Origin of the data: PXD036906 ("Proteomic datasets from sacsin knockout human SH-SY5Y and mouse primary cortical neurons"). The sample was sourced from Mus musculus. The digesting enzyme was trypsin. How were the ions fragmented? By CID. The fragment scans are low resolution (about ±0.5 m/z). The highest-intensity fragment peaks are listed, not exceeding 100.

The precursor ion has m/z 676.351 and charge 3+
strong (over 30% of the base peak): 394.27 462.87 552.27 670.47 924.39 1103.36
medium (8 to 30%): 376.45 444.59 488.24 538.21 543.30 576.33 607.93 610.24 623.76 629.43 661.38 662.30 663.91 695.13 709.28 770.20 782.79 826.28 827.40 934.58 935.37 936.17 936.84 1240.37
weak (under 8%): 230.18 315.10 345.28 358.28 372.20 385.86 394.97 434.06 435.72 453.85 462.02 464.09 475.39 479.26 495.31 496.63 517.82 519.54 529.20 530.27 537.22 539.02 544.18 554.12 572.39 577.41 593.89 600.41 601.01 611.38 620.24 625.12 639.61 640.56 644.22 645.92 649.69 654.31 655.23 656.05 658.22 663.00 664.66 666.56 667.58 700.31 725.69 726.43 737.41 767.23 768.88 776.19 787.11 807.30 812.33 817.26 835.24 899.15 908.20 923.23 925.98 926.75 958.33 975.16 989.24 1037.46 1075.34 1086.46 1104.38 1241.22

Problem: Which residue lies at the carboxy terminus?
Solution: Lysine, i.e. K.

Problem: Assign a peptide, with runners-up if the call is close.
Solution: [TMT6plex]-RGQTDTSQPGC[Carbamidomethyl]FSK[TMT6plex]
How sure: secure, 99%

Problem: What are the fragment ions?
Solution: 462.87 is y(6)++ or y(2), 552.27 is b(8)++, 924.39 is y(6), 394.27 is b(5)++, 670.47 is precursor-H2O+++, 1103.36 is b(8), 610.24 is y(3), 709.28 is b(11)++, 770.20 is y(4), 1240.37 is y(9), 827.40 is y(5), 543.30 is b(8)-H2O++ or a(3), 629.43 is b(10)++, 782.79 is b(12)++, 488.24 is b(7)++, 826.28 is b(13)++, 444.59 is b(6)++, 1241.22 is y(9) isotope, 1104.38 is b(8) isotope, 611.38 is y(3) isotope

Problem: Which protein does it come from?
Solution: Microtubule-associated tyrosine carboxypeptidase 1 (Matcap1, Q810A5), residues 372 to 385.

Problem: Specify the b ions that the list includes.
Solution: b5, b6, b7, b8, b10, b11, b12 and b13.

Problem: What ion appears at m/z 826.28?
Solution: The peak at m/z 826.28 is b(13)++: the first 13 residues (RGQTDTSQPGCFS), charge 2+.

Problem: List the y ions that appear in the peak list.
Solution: y3, y4, y5, y6 and y9.